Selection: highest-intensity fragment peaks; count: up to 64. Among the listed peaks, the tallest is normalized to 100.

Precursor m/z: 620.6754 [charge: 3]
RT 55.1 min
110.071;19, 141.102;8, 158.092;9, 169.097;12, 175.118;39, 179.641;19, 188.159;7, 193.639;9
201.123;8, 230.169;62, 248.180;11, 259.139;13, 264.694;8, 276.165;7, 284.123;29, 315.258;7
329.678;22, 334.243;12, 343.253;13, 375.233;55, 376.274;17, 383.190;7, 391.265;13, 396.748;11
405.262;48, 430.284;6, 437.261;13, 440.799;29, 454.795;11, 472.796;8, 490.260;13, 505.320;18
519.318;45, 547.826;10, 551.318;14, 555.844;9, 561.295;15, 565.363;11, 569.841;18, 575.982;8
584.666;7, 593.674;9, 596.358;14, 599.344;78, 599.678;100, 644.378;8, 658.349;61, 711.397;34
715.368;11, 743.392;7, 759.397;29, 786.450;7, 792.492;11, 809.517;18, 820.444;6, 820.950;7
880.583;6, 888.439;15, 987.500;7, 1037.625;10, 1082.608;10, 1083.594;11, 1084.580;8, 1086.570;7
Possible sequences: {"(tmt)-RM(ox)LLNVETPADVTR": "secure"}
Modifications: a TMT 6/10/11-plex tag on the N-terminus and oxidation on M2
Formula: C76[13C]4H139N22[15N]O25S
Share of listed intensity explained: 54%
Cleavages seen: 10 of 13
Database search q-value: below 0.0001
From protein: Ribosomal oxygenase 2 (Riox2, Q8CD15)
Residues: 293-306
Measured neutral mass: 1859.004 Da
Stretches of unproven order: M2-N5
Peak labels:
110.071;19 none, 141.102;8 none, 158.092;9 y1-NH3, 169.097;12 none, 175.118;39 y1, 179.641;19 none, 188.159;7 none, 193.639;9 b1²⁺
201.123;8 none, 230.169;62 intact tag, 248.180;11 none, 259.139;13 y2-NH3, 264.694;8 none, 276.165;7 y2, 284.123;29 int. PAD, 315.258;7 none
329.678;22 y6²⁺, 334.243;12 none, 343.253;13 none, 375.233;55 y3, 376.274;17 none, 383.190;7 int. PADV, 391.265;13 none, 396.748;11 none
405.262;48 none, 430.284;6 none, 437.261;13 b5²⁺, 440.799;29 none, 454.795;11 none, 472.796;8 none, 490.260;13 y4, 505.320;18 none
519.318;45 none, 547.826;10 none, 551.318;14 b7²⁺, 555.844;9 none, 561.295;15 y5, 565.363;11 none, 569.841;18 none, 575.982;8 none
584.666;7 none, 593.674;9 none, 596.358;14 none, 599.344;78 prec-CH4SO³⁺, 599.678;100 prec-CH4SO³⁺ isotope, 644.378;8 none, 658.349;61 y6, 711.397;34 none
715.368;11 none, 743.392;7 b11²⁺, 759.397;29 y7, 786.450;7 none, 792.492;11 none, 809.517;18 b5-CH4SO, 820.444;6 none, 820.950;7 none
880.583;6 none, 888.439;15 y8, 987.500;7 y9, 1037.625;10 b7-CH4SO, 1082.608;10 none, 1083.594;11 none, 1084.580;8 none, 1086.570;7 none

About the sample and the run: Origin (species): Mus musculus. The sample: material: CD4+ T cell blasts; extract: streptavidin affinity purification; mixed: p110δ-AviTag vs control pull-down, unstimulated vs TCR-stimulated. Protein cleavage by trypsin. MS2 spectra: HCD, acquired on Q Exactive Plus.